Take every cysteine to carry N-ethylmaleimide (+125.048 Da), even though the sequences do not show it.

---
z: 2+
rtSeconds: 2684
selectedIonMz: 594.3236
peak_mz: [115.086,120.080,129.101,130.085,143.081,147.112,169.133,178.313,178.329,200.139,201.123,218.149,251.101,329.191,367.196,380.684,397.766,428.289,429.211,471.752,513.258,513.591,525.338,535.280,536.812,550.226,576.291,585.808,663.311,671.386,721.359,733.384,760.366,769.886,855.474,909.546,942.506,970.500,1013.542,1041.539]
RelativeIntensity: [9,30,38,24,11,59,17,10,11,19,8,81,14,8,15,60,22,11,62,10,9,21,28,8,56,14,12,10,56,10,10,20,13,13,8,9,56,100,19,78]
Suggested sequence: DYDRLPPIAK
Reliability: very high
Other candidates: none
Monoisotopic mass: 1186.6346 Da | Precursor error: -1.7 ppm | Matched intensity: 78% | Cleavages seen: 9 of 9 | Observed mass: 1186.633 Da
Fragment ions: 147.112 y1 | 218.149 y2 | 428.289 y4 | 525.338 y5 | 397.766 y7++ | 909.546 y8 | 536.812 y9++ | 550.226 b4 | 663.311 b5 | 760.366 b6 | 380.684 b6++ | 429.211 b7++ | 970.500 b8 | 1041.539 b9 | 129.101 y1-H2O | 130.085 y1-NH3 | 200.139 y2-H2O | 201.123 y2-NH3 | 251.101 a2 | 942.506 a8 | 1013.542 a9 | 585.808 p-NH3++

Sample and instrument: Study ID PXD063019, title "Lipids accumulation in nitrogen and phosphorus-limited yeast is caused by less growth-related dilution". The study's record names Yarrowia lipolytica and Rhodotorula toruloides. Recorded for this sample: strain: IFO0880; material: cells; method: label-free data-dependent acquisition, Orbitrap Fusion Lumos. Proteolysis was carried out with trypsin. The peptide ions were fragmented by HCD.